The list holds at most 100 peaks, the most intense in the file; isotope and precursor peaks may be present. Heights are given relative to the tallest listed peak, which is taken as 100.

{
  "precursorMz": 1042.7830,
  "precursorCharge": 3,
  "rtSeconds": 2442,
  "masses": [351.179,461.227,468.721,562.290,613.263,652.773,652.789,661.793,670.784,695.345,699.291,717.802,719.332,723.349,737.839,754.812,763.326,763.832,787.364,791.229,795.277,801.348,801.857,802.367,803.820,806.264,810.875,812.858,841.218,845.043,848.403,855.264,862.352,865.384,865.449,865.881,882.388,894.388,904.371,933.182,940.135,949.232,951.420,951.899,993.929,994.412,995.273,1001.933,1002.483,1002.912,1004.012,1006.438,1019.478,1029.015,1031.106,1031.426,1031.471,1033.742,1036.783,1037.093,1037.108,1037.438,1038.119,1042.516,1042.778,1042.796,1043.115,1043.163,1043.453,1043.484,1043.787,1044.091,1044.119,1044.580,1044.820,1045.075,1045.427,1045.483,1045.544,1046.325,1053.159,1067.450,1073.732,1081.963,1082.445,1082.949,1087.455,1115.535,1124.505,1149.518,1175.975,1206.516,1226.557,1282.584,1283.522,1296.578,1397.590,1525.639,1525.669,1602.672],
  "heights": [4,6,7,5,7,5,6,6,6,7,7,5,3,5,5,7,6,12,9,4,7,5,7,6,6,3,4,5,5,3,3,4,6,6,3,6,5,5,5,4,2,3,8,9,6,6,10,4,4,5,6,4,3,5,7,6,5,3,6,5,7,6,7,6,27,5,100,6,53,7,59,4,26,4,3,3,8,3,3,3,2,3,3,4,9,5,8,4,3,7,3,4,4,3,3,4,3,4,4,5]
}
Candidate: YC[Carbamidomethyl]GHLYGLGSGSSYVQN[Deamidated]GTGNAYEEEANK, 60%
Assigned peaks: 461.227 y4, 613.263 y11++, 699.291 y13++, 719.332 y6, 754.812 y14-NH3++, 763.326 y14++, 801.348 b15++, 812.858 y15++, 865.384 b16++, 865.881 b16++ isotope, 882.388 y7, 894.388 y16++, 951.420 b18++, 1001.933 b19++, 1036.783 prec-H2O+++, 1037.093 prec-NH3+++, 1037.108 prec-H2O+++ isotope, 1037.438 prec-H2O+++ 2nd isotope, 1042.778 prec+++, 1067.450 y9, 1081.963 y21++, 1087.455 b21++, 1124.505 y10, 1296.578 y25-NH3++, 1397.590 y13, 1525.639 y14

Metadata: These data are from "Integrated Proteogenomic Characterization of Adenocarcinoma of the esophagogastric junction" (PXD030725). organism=Homo sapiens. Recorded for this sample: material: esophagogastric junction tissue. Digestion was done with trypsin. Mass spectrometer: autoflex.